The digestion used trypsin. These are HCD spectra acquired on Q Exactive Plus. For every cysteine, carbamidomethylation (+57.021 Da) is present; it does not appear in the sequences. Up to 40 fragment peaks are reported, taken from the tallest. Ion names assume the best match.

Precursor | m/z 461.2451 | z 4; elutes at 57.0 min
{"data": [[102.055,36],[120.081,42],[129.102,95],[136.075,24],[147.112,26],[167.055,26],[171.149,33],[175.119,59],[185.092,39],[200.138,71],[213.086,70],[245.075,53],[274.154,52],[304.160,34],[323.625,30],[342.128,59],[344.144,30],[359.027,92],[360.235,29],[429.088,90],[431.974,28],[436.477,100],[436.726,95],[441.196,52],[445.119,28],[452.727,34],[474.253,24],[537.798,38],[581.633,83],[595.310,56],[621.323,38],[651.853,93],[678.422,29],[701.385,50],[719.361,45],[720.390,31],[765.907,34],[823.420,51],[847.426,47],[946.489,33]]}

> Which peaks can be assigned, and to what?
102.055: immonium E
175.119: y1+
342.128: internal-PDE
344.144: internal-DEV
360.235: y3+
436.477: y15++++
436.726: y15++++ isotope
441.196: b4+
537.798: y9++
581.633: y15+++
595.310: y10++
651.853: y11++
701.385: y12++
719.361: y6+
765.907: y13++
823.420: y14++
847.426: y7+
946.489: y8+

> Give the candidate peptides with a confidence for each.
VPDEVIDKVQEETGKR - very strong, 99%